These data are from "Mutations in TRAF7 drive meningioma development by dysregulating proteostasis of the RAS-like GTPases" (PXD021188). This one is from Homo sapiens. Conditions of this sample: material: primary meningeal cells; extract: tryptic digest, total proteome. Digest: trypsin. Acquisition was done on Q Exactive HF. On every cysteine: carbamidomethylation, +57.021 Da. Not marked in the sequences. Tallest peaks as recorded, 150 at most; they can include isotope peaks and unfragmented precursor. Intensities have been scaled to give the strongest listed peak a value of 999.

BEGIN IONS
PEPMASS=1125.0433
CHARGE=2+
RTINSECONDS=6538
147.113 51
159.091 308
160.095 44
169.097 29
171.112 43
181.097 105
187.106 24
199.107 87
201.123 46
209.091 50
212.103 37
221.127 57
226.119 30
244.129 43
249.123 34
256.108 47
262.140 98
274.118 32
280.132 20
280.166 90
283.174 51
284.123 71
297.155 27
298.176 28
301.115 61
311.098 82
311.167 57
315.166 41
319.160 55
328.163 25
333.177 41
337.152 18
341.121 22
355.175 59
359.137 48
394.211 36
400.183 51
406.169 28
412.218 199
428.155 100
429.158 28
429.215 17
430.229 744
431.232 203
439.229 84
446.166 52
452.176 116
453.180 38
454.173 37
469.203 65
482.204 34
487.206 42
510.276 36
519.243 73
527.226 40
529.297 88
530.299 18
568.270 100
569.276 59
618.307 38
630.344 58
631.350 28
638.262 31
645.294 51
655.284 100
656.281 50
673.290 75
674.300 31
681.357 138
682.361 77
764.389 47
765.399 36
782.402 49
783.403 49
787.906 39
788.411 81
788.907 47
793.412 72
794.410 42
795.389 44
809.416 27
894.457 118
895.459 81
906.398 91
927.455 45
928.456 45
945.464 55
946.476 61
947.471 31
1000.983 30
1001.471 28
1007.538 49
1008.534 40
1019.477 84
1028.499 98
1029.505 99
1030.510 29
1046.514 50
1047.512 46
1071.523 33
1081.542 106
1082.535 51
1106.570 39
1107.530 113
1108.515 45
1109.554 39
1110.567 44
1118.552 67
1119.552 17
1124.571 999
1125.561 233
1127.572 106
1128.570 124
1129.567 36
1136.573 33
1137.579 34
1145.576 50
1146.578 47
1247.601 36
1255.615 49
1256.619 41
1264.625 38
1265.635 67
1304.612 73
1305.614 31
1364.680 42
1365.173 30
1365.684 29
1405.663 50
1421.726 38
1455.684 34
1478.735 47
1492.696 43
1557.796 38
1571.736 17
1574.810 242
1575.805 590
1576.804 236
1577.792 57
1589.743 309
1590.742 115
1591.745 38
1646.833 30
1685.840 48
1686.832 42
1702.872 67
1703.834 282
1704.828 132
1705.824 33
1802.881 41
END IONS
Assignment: TFPTVNPSTGEVICQVAEGDK (high, 99%)
Modifications: only the fixed ones
Elemental formula: C96H153N25O35S
Theoretical neutral mass: 2248.0682 Da
Mass error: +1.7 ppm
Cleavages seen: 15 of 20
Organism: Homo sapiens
Observed mass: 2248.072 Da
Residues whose order the peaks leave open: T1-F2, P3-T4, V5-N6, C14-Q15, A17-E18
Marked peaks: 147.113: y1, 221.127: a2, 244.129: y2-H2O, 249.123: b2, 262.140: y2, 319.160: y3, 328.163: b3-H2O, 429.215: b4-H2O, 519.243: y5, 618.307: y6, 795.389: y15++, 906.398: y8, 927.455: b9-H2O, 928.456: b9-NH3, 945.464: b9, 1000.983: y19++, 1001.471: y9-H2O, 1019.477: y9, 1118.552: y10, 1119.552: y10 M+1, 1247.601: y11, 1304.612: y12, 1305.614: y12 M+1, 1405.663: y13, 1492.696: y14, 1571.736: y15-H2O, 1589.743: y15, 1590.742: y15 M+1, 1591.745: y15 M+2, 1802.881: y17